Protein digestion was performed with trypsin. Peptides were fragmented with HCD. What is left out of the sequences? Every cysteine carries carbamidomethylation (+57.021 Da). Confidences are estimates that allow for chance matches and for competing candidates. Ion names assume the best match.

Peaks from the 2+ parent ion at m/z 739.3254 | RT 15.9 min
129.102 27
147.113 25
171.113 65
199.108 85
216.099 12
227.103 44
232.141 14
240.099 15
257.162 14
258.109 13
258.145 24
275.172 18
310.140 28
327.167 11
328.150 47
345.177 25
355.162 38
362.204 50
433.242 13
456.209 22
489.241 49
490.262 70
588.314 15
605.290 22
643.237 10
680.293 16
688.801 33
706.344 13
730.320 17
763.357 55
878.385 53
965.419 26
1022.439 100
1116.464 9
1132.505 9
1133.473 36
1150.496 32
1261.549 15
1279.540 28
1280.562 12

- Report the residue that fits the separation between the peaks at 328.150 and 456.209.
  Subtraction gives 128.059, which matches the residue mass of glutamine (Q) (128.059).

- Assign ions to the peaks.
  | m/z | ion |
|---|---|
| 147.113 | y(1) +K |
| 275.172 | y(2) +Q |
| 362.204 | y(3) +S |
| 433.242 | y(4) +A |
| 490.262 | y(5) +G |
| 605.290 | y(6) +D |
| 763.357 | y(8) +GT |
| 878.385 | y(9) +N[Deamidated] |
| 965.419 | y(10) +S |
| 1022.439 | y(11) +G |
| 1150.496 | y(12) +Q |
| 1279.540 | y(13) +E |
| 688.801 | y(14)++ +P |
| 199.108 | b(2) +TP |
| 328.150 | b(3) +E |
| 456.209 | b(4) +Q |
| 129.102 | y(1)-H2O |
| 257.162 | y(2)-H2O |
| 258.145 | y(2)-NH3 |
| 345.177 | y(3)-NH3 |
| 1133.473 | y(12)-NH3 |
| 680.293 | y(14)-NH3++ |
| 310.140 | b(3)-H2O |
| 171.113 | a(2) |
| 730.320 | precursor-H2O++ |
| 216.099 | SQ internal |
| 227.103 | PE internal |
| 240.099 | EQ-H2O internal |
| 258.109 | EQ internal |
| 355.162 | PEQ internal |

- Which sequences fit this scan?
  * TPEQGSN[Deamidated]GTDGASQK 0.99

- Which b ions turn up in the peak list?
  b2, b3 and b4.

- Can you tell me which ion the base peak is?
  Assignment for m/z 1022.439: y(11), i.e. the last 11 residues (GSNGTDGASQK), charge 1+.

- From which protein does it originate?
  Receptor-type tyrosine-protein phosphatase eta (PTPRJ, Q12913), residues 98 to 112.